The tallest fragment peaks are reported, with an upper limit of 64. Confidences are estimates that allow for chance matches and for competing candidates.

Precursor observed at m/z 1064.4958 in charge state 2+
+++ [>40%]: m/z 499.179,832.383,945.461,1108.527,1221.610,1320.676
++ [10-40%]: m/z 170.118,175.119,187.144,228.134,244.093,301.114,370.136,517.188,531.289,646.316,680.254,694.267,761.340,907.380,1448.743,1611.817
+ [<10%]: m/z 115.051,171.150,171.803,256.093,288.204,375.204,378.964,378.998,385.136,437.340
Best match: [Carbamyl]-AEGSEYQVLYIADDNEIR 85%; or anything else 15%
Precursor mass error: +0.7 ppm
Matched intensity: 86%
Cleavages seen: 15 of 17
Source protein: Prolow-density lipoprotein receptor-related protein 1 (Lrp1, Q91ZX7)
Protein positions: 3863-3880
Annotation:
- 175.119: y1
- 288.204: y2
- 531.289: y4
- 646.316: y5
- 761.340: y6
- 832.383: y7
- 945.461: y8
- 1108.527: y9
- 1221.610: y10
- 1320.676: y11
- 1448.743: y12
- 1611.817: y13
- 115.051: b1
- 244.093: b2
- 301.114: b3
- 517.188: b5
- 680.254: b6
- 907.380: b8
- 370.136: b4-H2O
- 499.179: b5-H2O
- 228.134: internal QV

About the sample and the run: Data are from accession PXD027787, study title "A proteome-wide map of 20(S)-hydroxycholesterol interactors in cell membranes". Taxon: Mus musculus. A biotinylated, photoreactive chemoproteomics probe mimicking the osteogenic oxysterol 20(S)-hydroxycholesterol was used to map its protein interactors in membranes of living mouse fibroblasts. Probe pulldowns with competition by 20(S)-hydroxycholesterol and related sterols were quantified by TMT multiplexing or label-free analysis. Sample details: strain: NIH3T3; material: cell lysate; extract: biotinylated 20(S)-hydroxycholesterol probe pulldown. For digestion, trypsin was used. Fragmentation was done with HCD.